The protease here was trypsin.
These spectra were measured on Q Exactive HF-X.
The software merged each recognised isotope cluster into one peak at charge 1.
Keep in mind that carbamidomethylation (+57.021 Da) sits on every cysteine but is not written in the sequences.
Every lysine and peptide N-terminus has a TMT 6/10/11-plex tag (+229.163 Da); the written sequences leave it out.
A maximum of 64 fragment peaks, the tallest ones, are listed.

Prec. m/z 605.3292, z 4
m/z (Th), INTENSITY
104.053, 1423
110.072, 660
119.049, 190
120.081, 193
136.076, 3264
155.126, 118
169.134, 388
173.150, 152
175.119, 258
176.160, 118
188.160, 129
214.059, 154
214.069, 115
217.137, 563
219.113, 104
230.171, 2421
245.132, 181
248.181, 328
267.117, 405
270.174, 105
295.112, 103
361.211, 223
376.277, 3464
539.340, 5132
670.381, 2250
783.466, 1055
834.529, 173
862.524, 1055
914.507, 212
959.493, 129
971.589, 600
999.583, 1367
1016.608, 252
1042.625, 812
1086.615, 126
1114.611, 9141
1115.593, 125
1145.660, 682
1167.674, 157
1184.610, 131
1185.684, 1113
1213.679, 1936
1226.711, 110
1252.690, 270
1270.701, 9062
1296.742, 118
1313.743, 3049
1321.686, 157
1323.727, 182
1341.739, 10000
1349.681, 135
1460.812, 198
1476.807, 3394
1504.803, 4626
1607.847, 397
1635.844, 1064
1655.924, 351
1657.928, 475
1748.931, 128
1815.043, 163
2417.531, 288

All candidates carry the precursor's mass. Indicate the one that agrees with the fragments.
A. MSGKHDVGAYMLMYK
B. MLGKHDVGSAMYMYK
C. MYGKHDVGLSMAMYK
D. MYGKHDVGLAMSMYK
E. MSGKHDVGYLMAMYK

A, peptide MSGKHDVGAYMLMYK. Matches (b and y ions) = 16 for A, 7 for B, 7 for C, 7 for D and 11 for E.

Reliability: confident
Matched peaks:
imm(M): 104.053
imm(H): 110.072
imm(Y): 136.076
ML-CO internal: 217.137
intact tag: 230.171
ML internal: 245.132
YM-CO internal: 267.117
y2++: 270.174
YM internal: 295.112
b1: 361.211
y1: 376.277
y2: 539.340
y3: 670.381
y4: 783.466
a4: 834.529
b4: 862.524
y5: 914.507
a5: 971.589
b5: 999.583
a6: 1086.615
b6: 1114.611
a7: 1185.684
b7: 1213.679
b8-H2O: 1252.690
b8: 1270.701
a9: 1313.743
b9-H2O: 1323.727
b9: 1341.739
a10: 1476.807
b10: 1504.803
a11: 1607.847
b11: 1635.844
b12: 1748.931